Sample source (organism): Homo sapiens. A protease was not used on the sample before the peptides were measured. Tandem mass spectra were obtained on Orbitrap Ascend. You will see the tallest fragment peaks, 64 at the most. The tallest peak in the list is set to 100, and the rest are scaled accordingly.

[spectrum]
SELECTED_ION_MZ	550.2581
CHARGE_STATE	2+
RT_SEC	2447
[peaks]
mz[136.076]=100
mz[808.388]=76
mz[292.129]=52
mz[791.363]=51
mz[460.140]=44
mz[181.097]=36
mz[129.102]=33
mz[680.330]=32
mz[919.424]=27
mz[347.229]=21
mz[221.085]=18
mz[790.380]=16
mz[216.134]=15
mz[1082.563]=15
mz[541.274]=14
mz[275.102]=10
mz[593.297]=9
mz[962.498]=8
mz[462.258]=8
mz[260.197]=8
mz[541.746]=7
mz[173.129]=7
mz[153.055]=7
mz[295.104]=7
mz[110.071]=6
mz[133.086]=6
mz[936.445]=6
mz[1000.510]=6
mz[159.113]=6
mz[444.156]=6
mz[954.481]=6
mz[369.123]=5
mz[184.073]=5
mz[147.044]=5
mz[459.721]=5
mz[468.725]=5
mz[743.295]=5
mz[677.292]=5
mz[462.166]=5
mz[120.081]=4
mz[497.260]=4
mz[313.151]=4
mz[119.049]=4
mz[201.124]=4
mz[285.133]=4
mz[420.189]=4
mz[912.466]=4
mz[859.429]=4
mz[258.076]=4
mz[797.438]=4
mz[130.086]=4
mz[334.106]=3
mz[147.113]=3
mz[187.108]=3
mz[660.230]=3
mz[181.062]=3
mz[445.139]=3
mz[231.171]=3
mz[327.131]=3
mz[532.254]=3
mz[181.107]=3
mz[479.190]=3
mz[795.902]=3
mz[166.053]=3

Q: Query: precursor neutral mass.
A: First m/z − 1.00728, then × 2: 1098.502 Da.

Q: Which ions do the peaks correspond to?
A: 260.197 [y2], 347.229 [y3], 462.258 [y4], 593.297 [y5], 680.330 [y6], 808.388 [y7], 936.445 [y8], 468.725 [y8++], 292.129 [b2], 420.189 [b3], 790.380 [y7-H2O], 791.363 [y7-NH3], 919.424 [y8-NH3], 459.721 [y8-H2O++], 275.102 [b2-NH3], 541.746 [prec-NH3++], 216.134 [int(SK)], 334.106 [int(SMD)], 462.166 [int(QSMD)], 136.076 [imm(Y)]

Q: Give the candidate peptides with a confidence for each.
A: YQQSMDSKL [99%]